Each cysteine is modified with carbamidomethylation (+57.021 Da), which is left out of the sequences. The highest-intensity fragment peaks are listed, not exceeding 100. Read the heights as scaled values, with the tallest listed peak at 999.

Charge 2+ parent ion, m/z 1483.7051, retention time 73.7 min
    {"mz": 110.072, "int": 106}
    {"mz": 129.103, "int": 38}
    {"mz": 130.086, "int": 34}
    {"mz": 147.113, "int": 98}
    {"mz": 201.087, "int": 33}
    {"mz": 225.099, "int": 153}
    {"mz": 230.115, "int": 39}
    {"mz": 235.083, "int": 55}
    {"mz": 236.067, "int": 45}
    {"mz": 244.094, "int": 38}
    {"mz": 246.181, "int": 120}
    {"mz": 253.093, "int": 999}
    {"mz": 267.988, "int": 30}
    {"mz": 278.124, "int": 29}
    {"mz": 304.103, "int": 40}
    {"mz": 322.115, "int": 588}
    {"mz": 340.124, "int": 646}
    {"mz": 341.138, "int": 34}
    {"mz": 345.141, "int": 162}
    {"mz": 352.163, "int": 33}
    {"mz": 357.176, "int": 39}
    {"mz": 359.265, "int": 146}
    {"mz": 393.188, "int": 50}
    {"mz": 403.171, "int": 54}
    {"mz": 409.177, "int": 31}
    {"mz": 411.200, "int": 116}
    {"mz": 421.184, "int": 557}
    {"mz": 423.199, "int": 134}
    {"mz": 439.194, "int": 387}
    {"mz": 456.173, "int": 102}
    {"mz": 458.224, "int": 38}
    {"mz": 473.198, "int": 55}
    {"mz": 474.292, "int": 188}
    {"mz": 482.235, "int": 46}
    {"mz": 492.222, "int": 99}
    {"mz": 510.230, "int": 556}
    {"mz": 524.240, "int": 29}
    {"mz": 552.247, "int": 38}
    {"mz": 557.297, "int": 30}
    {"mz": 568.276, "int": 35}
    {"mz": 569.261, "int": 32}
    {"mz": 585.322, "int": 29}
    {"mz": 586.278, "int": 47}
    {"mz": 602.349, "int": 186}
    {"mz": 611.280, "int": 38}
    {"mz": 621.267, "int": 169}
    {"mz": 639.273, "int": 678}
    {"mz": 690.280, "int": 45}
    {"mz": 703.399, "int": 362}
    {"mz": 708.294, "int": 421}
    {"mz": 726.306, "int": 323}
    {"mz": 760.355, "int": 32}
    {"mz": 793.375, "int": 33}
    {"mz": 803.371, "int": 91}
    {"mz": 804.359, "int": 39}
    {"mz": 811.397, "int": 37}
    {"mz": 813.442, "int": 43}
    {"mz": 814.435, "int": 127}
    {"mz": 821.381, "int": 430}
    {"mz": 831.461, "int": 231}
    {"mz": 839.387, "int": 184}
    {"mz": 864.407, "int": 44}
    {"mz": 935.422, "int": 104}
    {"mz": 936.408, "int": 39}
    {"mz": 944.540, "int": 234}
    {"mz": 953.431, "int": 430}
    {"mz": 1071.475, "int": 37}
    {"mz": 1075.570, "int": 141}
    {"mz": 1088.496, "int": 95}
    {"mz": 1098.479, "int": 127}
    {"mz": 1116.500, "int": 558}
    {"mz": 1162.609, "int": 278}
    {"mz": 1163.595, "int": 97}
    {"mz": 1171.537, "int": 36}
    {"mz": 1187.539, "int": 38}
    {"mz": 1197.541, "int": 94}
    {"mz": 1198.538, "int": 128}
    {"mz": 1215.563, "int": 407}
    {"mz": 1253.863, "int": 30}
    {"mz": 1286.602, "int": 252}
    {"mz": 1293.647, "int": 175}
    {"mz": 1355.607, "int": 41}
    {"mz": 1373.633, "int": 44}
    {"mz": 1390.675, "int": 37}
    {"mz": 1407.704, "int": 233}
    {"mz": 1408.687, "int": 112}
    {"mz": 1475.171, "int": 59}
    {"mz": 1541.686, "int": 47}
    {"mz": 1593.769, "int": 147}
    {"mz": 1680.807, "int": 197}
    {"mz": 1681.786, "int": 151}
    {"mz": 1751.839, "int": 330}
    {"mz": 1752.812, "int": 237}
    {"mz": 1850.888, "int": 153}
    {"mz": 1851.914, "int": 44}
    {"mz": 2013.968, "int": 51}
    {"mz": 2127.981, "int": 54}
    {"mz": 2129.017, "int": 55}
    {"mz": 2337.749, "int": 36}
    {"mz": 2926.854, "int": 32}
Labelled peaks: 147.113 y1; 246.181 y2; 359.265 y3; 474.292 y4; 602.349 y5; 703.399 y6; 831.461 y7; 944.540 y8; 1075.570 y9; 1162.609 y10; 1293.647 y11; 1407.704 y12; 1593.769 y13; 1680.807 y14; 1751.839 y15; 2013.968 y17; 253.093 b2; 340.124 b3; 439.194 b4; 510.230 b5; 639.273 b6; 726.306 b7; 839.387 b8; 953.431 b9; 1116.500 b10; 1215.563 b11; 1286.602 b12; 1373.633 b13; 129.103 y1-H2O; 130.086 y1-NH3; 585.322 y5-NH3; 813.442 y7-H2O; 814.435 y7-NH3; 1390.675 y12-NH3; 235.083 b2-H2O; 322.115 b3-H2O; 421.184 b4-H2O; 492.222 b5-H2O; 621.267 b6-H2O; 708.294 b7-H2O; 821.381 b8-H2O; 935.422 b9-H2O; 936.408 b9-NH3; 1098.479 b10-H2O; 1197.541 b11-H2O; 1198.538 b11-NH3; 1355.607 b13-H2O; 1541.686 b14-H2O; 225.099 a2; 411.200 a4; 482.235 a5; 611.280 a6; 811.397 a8; 1088.496 a10; 201.087 AE internal; 230.115 QT internal; 244.094 QD internal; 345.141 TQD internal; 357.176 QDL internal; 458.224 TQDL internal; 473.198 QTQD internal; 110.072 immonium H
Candidate: DHSVAESLNYVASWNMSMLQTQDLVK (0.99)
Intensity explained: 85%
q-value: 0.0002
Organism: Homo sapiens
Order not shown by the fragments: D1-H2

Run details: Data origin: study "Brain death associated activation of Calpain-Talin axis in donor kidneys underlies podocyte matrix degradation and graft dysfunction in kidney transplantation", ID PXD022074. The sample is from Homo sapiens. Conditions of this sample: run type: fraction series; material: kidney cortex biopsy, pooled; fraction: gel slice 17. The digestion used trypsin. Acquisition instrument: Q Exactive HF.